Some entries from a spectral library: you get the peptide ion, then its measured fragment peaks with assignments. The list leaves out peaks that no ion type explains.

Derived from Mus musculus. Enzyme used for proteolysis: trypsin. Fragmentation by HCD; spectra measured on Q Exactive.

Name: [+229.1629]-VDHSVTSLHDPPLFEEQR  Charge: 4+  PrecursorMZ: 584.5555
```text
m/z 102.055 intensiteit 5 = immonium E
m/z 110.072 intensiteit 100 = immonium H
m/z 120.081 intensiteit 18 = immonium F
m/z 175.119 intensiteit 15 = y1
m/z 183.150 intensiteit 13 = PL-CO internal
m/z 211.145 intensiteit 7 = PL internal
m/z 230.170 intensiteit 19 = tag ion
m/z 253.093 intensiteit 21 = DH internal
m/z 286.152 intensiteit 4 = y2-NH3
m/z 291.166 intensiteit 19 = b3^2
m/z 303.178 intensiteit 21 = y2
m/z 308.198 intensiteit 3 = PPL internal
m/z 325.677 intensiteit 28 = b4-H2O^2
m/z 329.239 intensiteit 7 = b1
m/z 334.682 intensiteit 26 = b4^2
m/z 366.177 intensiteit 6 = LHD internal
m/z 375.211 intensiteit 10 = b5-H2O^2
m/z 384.216 intensiteit 6 = b5^2
m/z 425.735 intensiteit 9 = b6-H2O^2
m/z 432.221 intensiteit 7 = y3
m/z 440.897 intensiteit 6 = b10^3
m/z 441.230 intensiteit 6 = b10^3 13C
m/z 444.266 intensiteit 48 = b2
m/z 453.211 intensiteit 4 = SLHD internal
m/z 459.739 intensiteit 4 = y7^2
m/z 469.252 intensiteit 11 = b7-H2O^2
m/z 478.256 intensiteit 4 = b7^2
m/z 508.263 intensiteit 6 = y8^2
m/z 561.264 intensiteit 8 = y4
m/z 581.326 intensiteit 9 = b3
m/z 660.841 intensiteit 5 = b10^2
m/z 661.340 intensiteit 5 = b10^2 13C
m/z 668.352 intensiteit 5 = b4
m/z 708.332 intensiteit 19 = y5
m/z 767.425 intensiteit 4 = b5
m/z 821.417 intensiteit 11 = y6
m/z 918.469 intensiteit 14 = y7
m/z 919.474 intensiteit 15 = y7 13C
m/z 937.493 intensiteit 3 = b7-H2O
m/z 1015.521 intensiteit 12 = y8
```
Certainty: 0.99

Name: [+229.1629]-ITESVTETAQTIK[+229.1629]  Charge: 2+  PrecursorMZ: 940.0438
```text
m/z 213.087 intensiteit 2 = TE-H2O internal
m/z 230.171 intensiteit 100 = tag ion
m/z 231.098 intensiteit 1 = TE internal
m/z 315.260 intensiteit 21 = a1
m/z 343.255 intensiteit 21 = b1
m/z 359.249 intensiteit 1 = y1-NH3
m/z 376.276 intensiteit 55 = y1
m/z 416.309 intensiteit 1 = a2
m/z 444.302 intensiteit 7 = b2
m/z 489.360 intensiteit 10 = y2
m/z 545.351 intensiteit 5 = a3
m/z 555.331 intensiteit 1 = b3-H2O
m/z 573.346 intensiteit 16 = b3
m/z 590.408 intensiteit 13 = y3
m/z 632.381 intensiteit 4 = a4
m/z 642.366 intensiteit 6 = b4-H2O
m/z 660.377 intensiteit 19 = b4
m/z 701.439 intensiteit 3 = y4-NH3
m/z 718.467 intensiteit 5 = y4
m/z 731.449 intensiteit 4 = a5
m/z 741.431 intensiteit 5 = b5-H2O
m/z 759.446 intensiteit 8 = b5
m/z 789.505 intensiteit 6 = y5
m/z 860.492 intensiteit 4 = b6
m/z 890.550 intensiteit 9 = y6
m/z 931.039 intensiteit 4 = precursor-H2O^2
m/z 971.526 intensiteit 1 = b7-H2O
m/z 989.542 intensiteit 5 = b7
m/z 1019.599 intensiteit 2 = y7
m/z 1072.574 intensiteit 1 = b8-H2O
m/z 1090.586 intensiteit 5 = b8
m/z 1120.640 intensiteit 9 = y8
m/z 1143.611 intensiteit 1 = b9-H2O
m/z 1289.679 intensiteit 2 = b10
m/z 1306.738 intensiteit 3 = y10
m/z 1373.706 intensiteit 1 = b11-NH3
m/z 1536.826 intensiteit 1 = y12
m/z 1537.832 intensiteit 2 = y12 13C
```
Certainty: 0.99

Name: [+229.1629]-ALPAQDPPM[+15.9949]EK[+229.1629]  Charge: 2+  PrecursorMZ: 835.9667
```text
m/z 101.072 intensiteit 2 = immonium Q
m/z 141.102 intensiteit 2 = PA-CO internal
m/z 169.097 intensiteit 2 = PA internal
m/z 230.171 intensiteit 62 = tag ion
m/z 244.093 intensiteit 2 = QD internal
m/z 273.213 intensiteit 33 = a1
m/z 297.156 intensiteit 3 = PAQ internal
m/z 301.208 intensiteit 100 = b1
m/z 376.276 intensiteit 20 = y1
m/z 386.297 intensiteit 24 = a2
m/z 391.734 intensiteit 5 = y5-CH4SO^2
m/z 412.184 intensiteit 10 = PAQD internal
m/z 414.292 intensiteit 76 = b2
m/z 423.734 intensiteit 2 = y5^2
m/z 487.308 intensiteit 1 = y2-H2O
m/z 505.319 intensiteit 7 = y2
m/z 511.345 intensiteit 2 = b3
m/z 554.386 intensiteit 3 = a4
m/z 582.382 intensiteit 6 = b4
m/z 588.356 intensiteit 13 = y3-CH4SO
m/z 682.448 intensiteit 3 = a5
m/z 685.409 intensiteit 16 = y4-CH4SO
m/z 710.441 intensiteit 6 = b5
m/z 749.408 intensiteit 2 = y4
m/z 782.462 intensiteit 97 = y5-CH4SO
m/z 797.474 intensiteit 2 = a6
m/z 803.965 intensiteit 7 = precursor-CH4SO^2
m/z 804.465 intensiteit 8 = precursor-CH4SO^2 13C
m/z 825.468 intensiteit 38 = b6
m/z 828.453 intensiteit 2 = y5-H2O
m/z 846.460 intensiteit 16 = y5
m/z 897.489 intensiteit 2 = y6-CH4SO
m/z 1193.637 intensiteit 4 = y9-CH4SO
```
Certainty: 0.99